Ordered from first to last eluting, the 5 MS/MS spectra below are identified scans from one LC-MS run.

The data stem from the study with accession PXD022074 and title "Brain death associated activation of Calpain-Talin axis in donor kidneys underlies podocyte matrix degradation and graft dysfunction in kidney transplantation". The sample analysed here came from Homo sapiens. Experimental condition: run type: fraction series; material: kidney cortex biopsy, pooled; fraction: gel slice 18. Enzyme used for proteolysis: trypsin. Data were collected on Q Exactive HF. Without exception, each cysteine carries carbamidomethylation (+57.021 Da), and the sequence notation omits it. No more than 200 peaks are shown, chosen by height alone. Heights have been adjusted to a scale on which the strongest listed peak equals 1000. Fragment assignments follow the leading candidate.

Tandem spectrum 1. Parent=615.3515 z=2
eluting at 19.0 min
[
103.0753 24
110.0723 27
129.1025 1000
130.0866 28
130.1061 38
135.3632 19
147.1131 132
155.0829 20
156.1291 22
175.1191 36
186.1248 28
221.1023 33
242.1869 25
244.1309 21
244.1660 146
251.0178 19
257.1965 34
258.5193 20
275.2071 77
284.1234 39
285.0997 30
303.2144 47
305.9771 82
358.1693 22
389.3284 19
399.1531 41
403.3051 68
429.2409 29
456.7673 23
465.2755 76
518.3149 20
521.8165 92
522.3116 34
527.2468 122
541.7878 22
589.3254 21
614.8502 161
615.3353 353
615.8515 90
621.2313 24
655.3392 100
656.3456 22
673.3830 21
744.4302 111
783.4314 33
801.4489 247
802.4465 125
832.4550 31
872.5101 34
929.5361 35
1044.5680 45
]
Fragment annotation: y(1) 147.1131; y(2) 275.2071; y(9) 744.4302; y(10) 801.4489; y(11) 929.5361; y(11)++ 465.2755; b(5) 429.2409; y(1)-H2O 129.1025; y(1)-NH3 130.0866; y(2)-H2O 257.1965; y(11)-NH3++ 456.7673; y(1)-H2O isotope 130.1061; y(10) isotope 802.4465
Peptide call: AASAKGAAGAAGAKK (strong, 90%)
Formula: C51H92N18O17

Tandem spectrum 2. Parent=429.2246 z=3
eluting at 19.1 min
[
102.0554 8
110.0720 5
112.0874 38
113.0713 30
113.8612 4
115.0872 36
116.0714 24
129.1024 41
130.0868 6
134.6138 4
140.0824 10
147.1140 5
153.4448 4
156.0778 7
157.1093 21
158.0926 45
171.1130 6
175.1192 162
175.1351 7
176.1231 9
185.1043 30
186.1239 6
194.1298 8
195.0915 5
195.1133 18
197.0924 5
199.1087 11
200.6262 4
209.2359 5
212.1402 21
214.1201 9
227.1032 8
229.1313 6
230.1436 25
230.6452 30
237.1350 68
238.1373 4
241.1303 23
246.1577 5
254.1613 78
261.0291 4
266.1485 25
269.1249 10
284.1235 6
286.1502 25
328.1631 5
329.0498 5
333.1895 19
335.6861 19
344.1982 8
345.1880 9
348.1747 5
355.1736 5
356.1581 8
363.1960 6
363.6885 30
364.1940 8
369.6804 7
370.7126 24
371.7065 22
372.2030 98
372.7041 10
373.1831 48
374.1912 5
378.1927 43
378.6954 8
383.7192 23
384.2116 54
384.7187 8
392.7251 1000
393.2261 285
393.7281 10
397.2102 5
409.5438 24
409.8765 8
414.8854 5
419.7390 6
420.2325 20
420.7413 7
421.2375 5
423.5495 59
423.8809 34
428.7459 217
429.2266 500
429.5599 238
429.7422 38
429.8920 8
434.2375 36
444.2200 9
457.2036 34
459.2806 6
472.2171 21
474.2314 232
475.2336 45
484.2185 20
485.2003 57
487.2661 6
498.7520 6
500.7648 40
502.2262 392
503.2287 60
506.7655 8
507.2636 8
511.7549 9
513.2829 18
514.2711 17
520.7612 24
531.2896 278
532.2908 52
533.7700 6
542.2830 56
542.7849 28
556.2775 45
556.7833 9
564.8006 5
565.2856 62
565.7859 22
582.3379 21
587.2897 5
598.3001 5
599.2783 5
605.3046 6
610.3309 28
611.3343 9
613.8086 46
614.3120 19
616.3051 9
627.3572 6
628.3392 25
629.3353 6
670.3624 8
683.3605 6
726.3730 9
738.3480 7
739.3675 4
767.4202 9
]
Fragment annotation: y(1) 175.1192; y(2) 246.1577; y(3) 333.1895; y(4) 434.2375; y(5) 531.2896; y(5)++ 266.1485; y(6)++ 344.1982; y(7)++ 392.7251; y(9)++ 500.7648; y(10)++ 565.2856; b(2) 286.1502; b(3) 373.1831; b(4) 502.2262; b(5) 599.2783; b(6)++ 378.1927; b(9)++ 520.7612; b(10)++ 556.2775; y(1)-H2O 157.1093; y(1)-NH3 158.0926; y(2)-NH3 229.1313; y(5)-H2O 513.2829; y(6)-NH3 670.3624; y(6)-NH3++ 335.6861; y(7)-NH3 767.4202; y(7)-H2O++ 383.7192; y(7)-NH3++ 384.2116; b(2)-NH3 269.1249; b(3)-H2O 355.1736; b(3)-NH3 356.1581; b(4)-H2O 484.2185; b(4)-NH3 485.2003; b(6)-NH3 738.3480; b(6)-NH3++ 369.6804; b(9)-H2O++ 511.7549; a(3) 345.1880; a(4) 474.2314; precursor-NH3+++ 423.5495; precursor+++ 429.2266; int(PT-CO) 171.1130; int(PT) 199.1087; int(EP) 227.1032; int(PR) 254.1613; int(PRPTSA) 610.3309; imm. E 102.0554; imm. R-NH3 112.0874; y(1) isotope 176.1231; b(6)++ isotope 378.6954; y(7)++ isotope 393.2261; y(7)++ 2nd isotope 393.7281; precursor-NH3+++ isotope 423.8809; precursor+++ isotope 429.5599; precursor+++ 2nd isotope 429.8920; a(4) isotope 475.2336; b(4) isotope 503.2287; y(5) isotope 532.2908; b(10)++ isotope 556.7833; y(10)++ isotope 565.7859; int(PRPTSA) isotope 611.3343
Peptide call: RESEPRPTSAR (very strong, 99%)
Formula: C51H88N20O19

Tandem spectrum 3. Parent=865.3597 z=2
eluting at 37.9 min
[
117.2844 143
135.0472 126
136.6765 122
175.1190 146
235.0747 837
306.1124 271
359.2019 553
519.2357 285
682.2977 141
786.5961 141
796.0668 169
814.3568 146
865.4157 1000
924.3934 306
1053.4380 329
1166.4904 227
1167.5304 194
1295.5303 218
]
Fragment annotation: y(1) 175.1190; y(3) 359.2019; y(4) 519.2357; y(5) 682.2977; y(7) 924.3934; y(8) 1053.4380; b(2) 235.0747; b(3) 306.1124
Peptide call: M[Oxidation]SAEELENQYCPSR (very strong, 99%)
Formula: C69H108N20O28S2

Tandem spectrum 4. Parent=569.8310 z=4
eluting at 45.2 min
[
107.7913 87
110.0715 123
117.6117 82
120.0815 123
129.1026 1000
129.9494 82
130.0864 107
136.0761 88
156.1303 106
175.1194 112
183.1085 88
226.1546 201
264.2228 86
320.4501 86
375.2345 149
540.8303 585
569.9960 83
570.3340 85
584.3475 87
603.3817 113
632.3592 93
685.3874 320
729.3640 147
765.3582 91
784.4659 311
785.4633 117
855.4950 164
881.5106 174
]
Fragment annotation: y(1) 175.1194; y(3) 375.2345; y(7) 784.4659; y(8) 855.4950; y(10)++ 540.8303; b(7) 685.3874; b(9) 881.5106; y(7) isotope 785.4633
Peptide call: KTLLGDGPVVTDPKAPNVVVTR (strong, 90%)
Formula: C101H174N28O31

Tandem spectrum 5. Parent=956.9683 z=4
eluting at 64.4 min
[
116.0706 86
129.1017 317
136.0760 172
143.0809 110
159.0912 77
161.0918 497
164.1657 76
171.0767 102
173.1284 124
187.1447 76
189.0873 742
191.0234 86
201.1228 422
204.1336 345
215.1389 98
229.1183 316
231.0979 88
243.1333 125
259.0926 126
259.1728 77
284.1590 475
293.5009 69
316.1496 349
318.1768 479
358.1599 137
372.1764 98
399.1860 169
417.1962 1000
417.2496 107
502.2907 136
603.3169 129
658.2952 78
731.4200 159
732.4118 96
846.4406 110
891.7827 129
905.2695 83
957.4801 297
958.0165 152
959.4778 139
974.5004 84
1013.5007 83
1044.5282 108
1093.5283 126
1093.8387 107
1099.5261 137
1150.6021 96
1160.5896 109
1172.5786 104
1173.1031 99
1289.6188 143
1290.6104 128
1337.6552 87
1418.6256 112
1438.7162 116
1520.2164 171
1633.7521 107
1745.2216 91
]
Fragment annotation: y(2) 204.1336; y(3) 318.1768; y(4) 417.2496; y(5) 603.3169; y(6) 731.4200; y(7) 846.4406; y(8) 974.5004; y(9) 1160.5896; y(10) 1289.6188; b(2) 189.0873; b(4) 417.1962; y(1)-H2O 129.1017; b(2)-H2O 171.0767; b(3)-H2O 284.1590; b(4)-H2O 399.1860; a(2) 161.0918; int(SL-CO) 173.1284; int(LT-CO) 187.1447; int(SL) 201.1228; int(LT) 215.1389; int(LD) 229.1183; int(TE) 231.0979; int(IE) 243.1333; int(EE) 259.0926; int(SLD) 316.1496; int(DIE) 358.1599; int(IEE) 372.1764; imm. Y 136.0760; imm. W 159.0912
Peptide call: TSLDIEEYSDTEVQKNQVLTLEEWQDKWVNGK (strong, 90%)
Formula: C168H258N42O60